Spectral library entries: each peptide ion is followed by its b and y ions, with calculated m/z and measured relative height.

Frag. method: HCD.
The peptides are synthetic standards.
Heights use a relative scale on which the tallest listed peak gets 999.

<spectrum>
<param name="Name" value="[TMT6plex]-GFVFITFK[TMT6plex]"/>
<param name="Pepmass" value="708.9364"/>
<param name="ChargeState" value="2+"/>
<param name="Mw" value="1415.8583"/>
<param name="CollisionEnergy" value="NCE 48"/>
<mz_values>287.192 376.276 434.260 523.344 533.328 624.392 680.397 737.476 793.481 884.544 894.529</mz_values>
<intensity_values>649 290 999 180 739 190 539 70 90 60 20</intensity_values>
<assignment>"b1" "y1" "b2" "y2" "b3" "y3" "b4" "y4" "b5" "y5" "b6"</assignment>
</spectrum>

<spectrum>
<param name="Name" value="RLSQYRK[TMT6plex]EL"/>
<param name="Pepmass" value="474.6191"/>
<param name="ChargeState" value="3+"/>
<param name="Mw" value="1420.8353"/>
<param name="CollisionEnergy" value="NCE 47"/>
<mz_values>132.102 270.192 357.224 402.727 485.283 576.832 618.402 648.346 804.448</mz_values>
<intensity_values>569 639 859 320 999 669 270 659 539</intensity_values>
<assignment>"y1" "b2" "b3" "b6++" "b4" "y7++" "y3" "b5" "b6"</assignment>
</spectrum>

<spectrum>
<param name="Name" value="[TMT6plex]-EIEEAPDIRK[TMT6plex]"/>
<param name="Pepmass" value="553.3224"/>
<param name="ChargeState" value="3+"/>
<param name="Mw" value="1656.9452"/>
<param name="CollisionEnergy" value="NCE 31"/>
<mz_values>323.234 359.213 376.276 429.274 464.793 472.297 529.314 601.339 650.377 730.382 801.419 1013.499</mz_values>
<intensity_values>999 20 20 10 160 10 30 40 20 100 70 340</intensity_values>
<assignment>"y3++" "b1" "y1" "y5++" "y6++" "b2" "y7++" "b3" "y9++" "b4" "b5" "b7"</assignment>
</spectrum>

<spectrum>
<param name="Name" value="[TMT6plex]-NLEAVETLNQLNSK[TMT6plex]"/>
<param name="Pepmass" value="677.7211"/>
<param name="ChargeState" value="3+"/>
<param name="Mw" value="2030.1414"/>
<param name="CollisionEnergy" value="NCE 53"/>
<mz_values>344.213 376.276 457.297 463.308 577.351 586.340 657.377 690.435 756.445 885.488 986.536</mz_values>
<intensity_values>519 190 370 190 200 999 839 40 190 110 10</intensity_values>
<assignment>"b1" "y1" "b2" "y2" "y3" "b3" "b4" "y4" "b5" "b6" "b7"</assignment>
</spectrum>

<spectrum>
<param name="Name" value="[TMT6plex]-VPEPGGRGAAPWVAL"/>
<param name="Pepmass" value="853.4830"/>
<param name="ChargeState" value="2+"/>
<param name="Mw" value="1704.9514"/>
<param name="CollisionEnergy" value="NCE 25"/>
<mz_values>203.139 329.239 461.769 555.334 561.317 576.320 585.340 609.843 689.367 702.883 752.417 787.936 1121.626 1151.632 1377.727</mz_values>
<intensity_values>10 999 10 140 30 20 50 20 80 80 340 260 30 120 440</intensity_values>
<assignment>"y2" "b1" "b7++" "b3" "b10++" "y12++" "y5" "b11++" "y14++" "b12++" "b13++" "b14++" "b10" "y12" "y14"</assignment>
</spectrum>

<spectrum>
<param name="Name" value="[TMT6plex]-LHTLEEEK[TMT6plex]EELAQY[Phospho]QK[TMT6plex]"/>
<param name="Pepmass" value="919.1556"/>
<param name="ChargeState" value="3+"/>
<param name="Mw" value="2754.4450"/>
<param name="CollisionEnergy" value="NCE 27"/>
<mz_values>343.254 376.276 480.313 504.334 581.361 719.919 747.364 784.440 837.947 848.962 902.468 905.504 941.022 946.460 1005.051 1059.544 1138.577 1207.106</mz_values>
<intensity_values>929 849 330 180 220 450 240 480 420 679 320 999 739 719 370 240 300 390</intensity_values>
<assignment>"b1" "y1" "b2" "y2" "b3" "b8++" "y3" "b9++" "y9++" "b10++" "y10++" "b11++" "b12++" "y5" "b13++" "y6" "y14++" "y15++"</assignment>
</spectrum>

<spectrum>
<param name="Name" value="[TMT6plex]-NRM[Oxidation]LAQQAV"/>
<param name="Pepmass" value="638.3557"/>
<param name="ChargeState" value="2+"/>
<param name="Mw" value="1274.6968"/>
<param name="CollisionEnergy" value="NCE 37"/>
<mz_values>118.086 189.123 317.182 344.213 380.720 416.239 480.268 500.314 544.298 579.816 760.434 831.471 932.498 959.529</mz_values>
<intensity_values>300 366 133 133 67 133 366 133 999 366 33 100 33 166</intensity_values>
<assignment>"y1" "y2" "y3" "b1" "b4++" "b5++" "b6++" "b2" "b7++" "b8++" "b4" "b5" "y8" "b6"</assignment>
</spectrum>

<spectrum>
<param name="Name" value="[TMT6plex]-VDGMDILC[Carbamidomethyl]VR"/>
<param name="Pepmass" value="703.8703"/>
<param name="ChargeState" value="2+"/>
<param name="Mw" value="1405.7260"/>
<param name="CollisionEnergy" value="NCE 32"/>
<mz_values>175.119 274.187 329.239 434.218 444.266 501.287 547.302 632.328 660.386 747.354 775.413 860.439 906.454 963.475 973.523 1078.502 1133.553 1232.622</mz_values>
<intensity_values>360 60 260 60 579 50 60 60 869 999 60 390 30 709 350 420 170 90</intensity_values>
<assignment>"y1" "y2" "b1" "y3" "b2" "b3" "y4" "b4" "y5" "b5" "y6" "b6" "y7" "y8" "b7" "y9" "b8" "b9"</assignment>
</spectrum>

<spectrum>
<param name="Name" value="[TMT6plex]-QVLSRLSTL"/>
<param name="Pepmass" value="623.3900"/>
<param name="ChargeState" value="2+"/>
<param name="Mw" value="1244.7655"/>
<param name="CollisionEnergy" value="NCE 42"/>
<mz_values>132.102 233.150 320.182 358.229 407.261 457.297 463.803 507.319 557.843 570.381 589.367 657.413 676.399 789.483 888.551</mz_values>
<intensity_values>120 290 60 939 509 999 80 170 170 899 60 420 250 200 380</intensity_values>
<assignment>"y1" "y2" "y3" "b1" "b5++" "b2" "b6++" "b7++" "b8++" "b3" "y5" "b4" "y6" "y7" "y8"</assignment>
</spectrum>

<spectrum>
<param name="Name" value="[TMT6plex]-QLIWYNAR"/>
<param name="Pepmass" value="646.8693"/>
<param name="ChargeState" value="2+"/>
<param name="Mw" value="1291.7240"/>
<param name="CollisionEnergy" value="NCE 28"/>
<mz_values>175.119 246.156 358.229 360.199 471.313 523.262 584.397 709.342 770.476 822.426 933.540 935.510 1047.583 1118.620</mz_values>
<intensity_values>579 130 919 100 649 170 999 519 589 410 220 559 240 210</intensity_values>
<assignment>"y1" "y2" "b1" "y3" "b2" "y4" "b3" "y5" "b4" "y6" "b5" "y7" "b6" "b7"</assignment>
</spectrum>